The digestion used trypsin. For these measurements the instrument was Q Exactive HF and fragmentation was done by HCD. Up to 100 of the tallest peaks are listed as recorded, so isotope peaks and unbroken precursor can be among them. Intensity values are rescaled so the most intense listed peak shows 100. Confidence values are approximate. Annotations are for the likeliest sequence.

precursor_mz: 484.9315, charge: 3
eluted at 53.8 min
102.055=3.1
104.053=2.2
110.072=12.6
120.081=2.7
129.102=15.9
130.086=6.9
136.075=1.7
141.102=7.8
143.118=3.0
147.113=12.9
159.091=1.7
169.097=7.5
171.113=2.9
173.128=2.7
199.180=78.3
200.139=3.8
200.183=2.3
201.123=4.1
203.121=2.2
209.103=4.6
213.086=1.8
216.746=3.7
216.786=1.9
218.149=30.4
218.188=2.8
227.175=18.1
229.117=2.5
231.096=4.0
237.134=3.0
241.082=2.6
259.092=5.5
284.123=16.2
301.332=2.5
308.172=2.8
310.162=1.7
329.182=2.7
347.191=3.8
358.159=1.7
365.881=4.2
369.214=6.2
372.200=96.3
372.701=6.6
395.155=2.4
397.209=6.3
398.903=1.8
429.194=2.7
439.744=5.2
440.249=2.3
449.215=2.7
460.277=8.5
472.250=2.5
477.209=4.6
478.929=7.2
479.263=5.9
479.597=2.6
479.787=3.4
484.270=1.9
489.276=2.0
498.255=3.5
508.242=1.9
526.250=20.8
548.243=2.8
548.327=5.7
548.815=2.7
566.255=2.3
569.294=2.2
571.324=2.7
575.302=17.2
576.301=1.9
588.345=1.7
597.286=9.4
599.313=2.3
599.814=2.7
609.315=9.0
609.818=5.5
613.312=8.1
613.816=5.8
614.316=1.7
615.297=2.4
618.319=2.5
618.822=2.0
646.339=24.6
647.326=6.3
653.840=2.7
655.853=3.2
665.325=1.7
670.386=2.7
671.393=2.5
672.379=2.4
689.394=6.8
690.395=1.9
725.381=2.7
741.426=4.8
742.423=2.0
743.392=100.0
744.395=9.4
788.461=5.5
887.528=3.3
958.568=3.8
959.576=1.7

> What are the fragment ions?
y1 147.113, y2 218.149, y4 489.276, y5 588.345, y6 689.394, y7 788.461, y8 887.528, y9 958.568, y9^2 479.787, y10^3 365.881, y11^3 398.903, b2 259.092, b3 358.159, b5 566.255, b6 665.325, b11^2 618.319, b12^2 653.840, y1-H2O 129.102, y1-NH3 130.086, y2-H2O 200.139, y2-NH3 201.123, y4-NH3 472.250, y5-NH3 571.324, b2-H2O 241.082, b4-H2O 477.209, b5-H2O 548.243, b11-H2O^2 609.315, a1 102.055, a2 231.096, precursor-H2O^3 478.929, internal-VHA 308.172, immonium H 110.072, precursor-H2O^3 isotope 479.263, precursor-H2O^3 2nd isotope 479.597, b11-H2O^2 isotope 609.818, b11^2 isotope 618.822, y6 isotope 690.395, y9 isotope 959.576

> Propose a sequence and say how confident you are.
EEVHAVVTVRDAK (0.99)